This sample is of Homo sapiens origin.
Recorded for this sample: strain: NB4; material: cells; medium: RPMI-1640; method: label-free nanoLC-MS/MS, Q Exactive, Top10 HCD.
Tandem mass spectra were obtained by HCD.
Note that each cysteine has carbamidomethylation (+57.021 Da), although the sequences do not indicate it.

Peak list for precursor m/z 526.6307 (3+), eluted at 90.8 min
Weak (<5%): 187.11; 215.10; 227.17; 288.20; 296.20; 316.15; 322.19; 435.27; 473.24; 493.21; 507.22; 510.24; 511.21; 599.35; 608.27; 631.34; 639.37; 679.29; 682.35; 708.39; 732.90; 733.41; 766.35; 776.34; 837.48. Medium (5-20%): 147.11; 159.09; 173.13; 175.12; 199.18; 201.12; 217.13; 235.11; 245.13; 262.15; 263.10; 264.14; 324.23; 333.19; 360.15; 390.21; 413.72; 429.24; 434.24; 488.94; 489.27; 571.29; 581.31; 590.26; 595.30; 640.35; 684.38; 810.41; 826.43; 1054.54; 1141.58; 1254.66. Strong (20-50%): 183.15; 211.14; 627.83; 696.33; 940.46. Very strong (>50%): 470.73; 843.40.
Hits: {"IPILSLDWLHQSR": "99%"}
Formula: C73H116N20O19
Precursor error: -1.5 ppm
From protein: Mediator of DNA damage checkpoint protein 1 (MDC1, Q14676)
Position in protein: 1945-1957
Measured neutral mass: 1576.870 Da
Order not fixed by the main ion series: L6-D7
Identified fragments: 159.09: imm(W); 175.12: y1; 183.15: a2; 211.14: b2; 262.15: y2; 264.14: y4++; 316.15: internal SLD; 324.23: b3; 390.21: y3; 413.72: y6++; 488.94: y12+++; 489.27: y12+++ 13C; 510.24: y4-NH3; 571.29: y9++; 627.83: y10++; 639.37: internal PILSLD; 640.35: y5; 684.38: y11++; 732.90: y12++; 733.41: y12++ 13C; 826.43: y6; 1054.54: y8; 1141.58: y9; 1254.66: y10